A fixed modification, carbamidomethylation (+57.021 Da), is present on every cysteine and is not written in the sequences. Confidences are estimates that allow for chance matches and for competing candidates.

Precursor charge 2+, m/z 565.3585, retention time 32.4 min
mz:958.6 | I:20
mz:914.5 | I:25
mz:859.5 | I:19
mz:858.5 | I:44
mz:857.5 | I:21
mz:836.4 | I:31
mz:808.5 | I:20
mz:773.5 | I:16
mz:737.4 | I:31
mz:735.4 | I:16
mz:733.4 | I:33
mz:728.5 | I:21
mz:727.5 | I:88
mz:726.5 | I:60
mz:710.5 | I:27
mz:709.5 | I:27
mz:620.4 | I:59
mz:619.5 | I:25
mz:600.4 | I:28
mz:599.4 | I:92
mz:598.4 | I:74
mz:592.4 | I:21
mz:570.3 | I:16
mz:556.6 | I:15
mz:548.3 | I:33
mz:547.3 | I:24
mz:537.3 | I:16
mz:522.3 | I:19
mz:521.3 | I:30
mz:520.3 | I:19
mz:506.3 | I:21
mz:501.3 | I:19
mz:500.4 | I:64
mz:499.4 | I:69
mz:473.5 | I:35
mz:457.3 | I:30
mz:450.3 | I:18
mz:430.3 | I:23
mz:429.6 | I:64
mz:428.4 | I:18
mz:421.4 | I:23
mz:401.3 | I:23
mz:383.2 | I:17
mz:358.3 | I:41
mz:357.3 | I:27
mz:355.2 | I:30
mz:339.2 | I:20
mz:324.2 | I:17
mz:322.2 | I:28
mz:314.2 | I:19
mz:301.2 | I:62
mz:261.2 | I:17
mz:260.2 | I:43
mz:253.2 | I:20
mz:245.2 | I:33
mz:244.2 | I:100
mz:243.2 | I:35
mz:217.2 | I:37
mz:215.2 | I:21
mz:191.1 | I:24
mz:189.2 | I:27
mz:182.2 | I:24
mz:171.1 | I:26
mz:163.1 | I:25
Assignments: 301.2 y3 +PGK, 737.4 y7, 808.5 y8 +A, 473.5 y9²⁺ +H, 322.2 b3 +IAH, 506.3 b5 +AL, 619.5 b6 +L, 556.6 precursor-H2O²⁺
Candidate sequences: {"IAHALLPIPGK": "70%", "IPLPPLPVQR": "25%"}
More than one sequence is compatible with the scan.
Measured neutral mass: 1128.702 Da

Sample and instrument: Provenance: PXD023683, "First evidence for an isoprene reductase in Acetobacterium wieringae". Conditions of this sample: organism: enrichment culture (Acetobacterium wieringae and Comamonas sp.); material: cells; medium: H2/bicarbonate minimal medium; treatment: isoprene; time: 10 days. Enzyme: trypsin. Measured on Orbitrap Fusion Lumos (HCD). Low-resolution MS/MS; allow 0.5 m/z on fragment masses.